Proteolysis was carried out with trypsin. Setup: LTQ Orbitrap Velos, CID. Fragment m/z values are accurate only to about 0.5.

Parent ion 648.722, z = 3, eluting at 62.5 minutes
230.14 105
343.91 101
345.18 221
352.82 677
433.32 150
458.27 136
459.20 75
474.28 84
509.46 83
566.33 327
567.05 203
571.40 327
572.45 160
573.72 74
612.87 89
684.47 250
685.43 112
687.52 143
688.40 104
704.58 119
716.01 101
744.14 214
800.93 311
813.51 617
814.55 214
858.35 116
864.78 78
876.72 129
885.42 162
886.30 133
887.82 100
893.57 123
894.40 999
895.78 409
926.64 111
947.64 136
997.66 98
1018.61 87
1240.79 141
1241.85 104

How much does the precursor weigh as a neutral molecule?
Taking the proton mass 1.00728 off the m/z and then multiplying by 3 gives 1943.144 Da.

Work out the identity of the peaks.
352.82: y4(2+)
813.51: b5
566.33: y9(2+)
571.40: b3
800.93: y13(2+)
684.47: b4
345.18: b1
814.55: b5+i
744.14: y12(2+)
885.42: b13(2+)
572.45: b3+i
687.52: y11(2+) or y4-17
1240.79: b10
947.64: y7
458.27: b2
876.72: b13-18(2+)
704.58: y4
685.43: b4+i
926.64: b6
1241.85: b10+i
997.66: b7
1018.61: y8
474.28: y7(2+)

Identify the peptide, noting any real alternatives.
- [TMT6plex]-DLLIEIAGADATK[TMT6plex]R | near certain

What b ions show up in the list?
b1, b2, b3, b4, b5, b6, b7, b10 and b13.